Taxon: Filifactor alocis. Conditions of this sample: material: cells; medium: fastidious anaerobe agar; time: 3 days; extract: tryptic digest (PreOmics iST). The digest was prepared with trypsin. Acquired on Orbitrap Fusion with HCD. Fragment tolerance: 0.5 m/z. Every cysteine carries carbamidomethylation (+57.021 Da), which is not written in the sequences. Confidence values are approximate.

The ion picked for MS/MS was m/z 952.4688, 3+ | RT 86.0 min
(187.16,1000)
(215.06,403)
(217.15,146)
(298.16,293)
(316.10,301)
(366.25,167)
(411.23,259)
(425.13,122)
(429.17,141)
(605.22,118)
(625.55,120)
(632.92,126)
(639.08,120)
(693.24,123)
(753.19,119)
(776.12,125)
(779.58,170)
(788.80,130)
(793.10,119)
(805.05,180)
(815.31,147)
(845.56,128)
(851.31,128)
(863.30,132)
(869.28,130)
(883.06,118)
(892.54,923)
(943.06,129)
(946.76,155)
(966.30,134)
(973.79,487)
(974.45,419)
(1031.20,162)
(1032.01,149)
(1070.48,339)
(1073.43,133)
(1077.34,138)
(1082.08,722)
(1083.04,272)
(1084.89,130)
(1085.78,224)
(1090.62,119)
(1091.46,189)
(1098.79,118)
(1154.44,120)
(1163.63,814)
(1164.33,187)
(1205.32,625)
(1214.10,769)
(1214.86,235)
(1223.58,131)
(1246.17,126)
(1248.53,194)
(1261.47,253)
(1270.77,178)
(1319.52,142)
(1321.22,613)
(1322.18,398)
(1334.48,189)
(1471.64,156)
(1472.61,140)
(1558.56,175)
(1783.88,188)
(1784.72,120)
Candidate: TITLTYTDYPQSHSGVTGTLFFYSR (near certain)
PTMs: none; Intensity explained: 58%; Backbone bonds with an ion: 13 of 24; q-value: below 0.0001; Source protein: LPXTG-motif cell wall anchor domain protein (HMPREF0389_01750, E8RK80); Species: Filifactor alocis; Order taken from the database: T1-I2, T7-D8, P10-Q11, G15-V16, T17-F22, Y23-R25
Interpreted peaks:
- 425.13: y(3) +YSR
- 1091.46: y(9)
- 1334.48: y(12) +SGV
- 1471.64: y(13) +H
- 1558.56: y(14) +S
- 1783.88: y(16) +PQ
- 892.54: y(16)²⁺
- 973.79: y(17)²⁺ +Y
- 1082.08: y(19)²⁺ +TD
- 1163.63: y(20)²⁺ +Y
- 776.12: y(20)³⁺
- 1214.10: y(21)²⁺ +T
- 1270.77: y(22)²⁺ +L
- 1321.22: y(23)²⁺ +T
- 215.06: b(2) +TI
- 316.10: b(3) +T
- 429.17: b(4) +L
- 805.05: b(14)²⁺
- 883.06: b(16)²⁺ +GV
- 815.31: y(6)-NH3
- 1154.44: y(20)-H2O²⁺
- 298.16: b(3)-H2O
- 411.23: b(4)-H2O
- 187.16: a(2)
- 693.24: b(6) or b(12)²⁺
- 946.76: precursor-H2O³⁺
- 1472.61: y(13)+i
- 1784.72: y(16)+i